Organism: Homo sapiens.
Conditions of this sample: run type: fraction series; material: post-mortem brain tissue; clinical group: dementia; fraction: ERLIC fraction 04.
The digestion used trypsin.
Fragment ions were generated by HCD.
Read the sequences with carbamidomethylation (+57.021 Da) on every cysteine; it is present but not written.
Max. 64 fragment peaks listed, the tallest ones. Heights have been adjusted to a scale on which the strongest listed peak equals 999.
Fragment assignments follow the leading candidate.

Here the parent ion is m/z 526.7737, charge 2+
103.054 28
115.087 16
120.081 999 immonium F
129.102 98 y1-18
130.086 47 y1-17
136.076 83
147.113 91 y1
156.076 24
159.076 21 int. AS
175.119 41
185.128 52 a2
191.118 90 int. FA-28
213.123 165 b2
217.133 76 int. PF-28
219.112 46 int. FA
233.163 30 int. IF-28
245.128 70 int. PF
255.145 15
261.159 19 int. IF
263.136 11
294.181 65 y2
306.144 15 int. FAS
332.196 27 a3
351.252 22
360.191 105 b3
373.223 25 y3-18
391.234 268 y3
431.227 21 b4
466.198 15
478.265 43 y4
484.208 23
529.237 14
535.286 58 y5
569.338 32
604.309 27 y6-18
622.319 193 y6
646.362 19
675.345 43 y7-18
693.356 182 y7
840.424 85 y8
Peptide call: [+42.0106]-GIFASGSPFK
Match confidence: almost certain, 99%
PTMs: acetylation on the N-terminus
Formula: C50H73N11O14
Calculated mass: 1051.5338 Da
Mass error: -0.9 ppm
Matched intensity: 90%
Organism: Homo sapiens
Measured neutral mass: 1051.533 Da
Residues the ladder does not order: G1-I2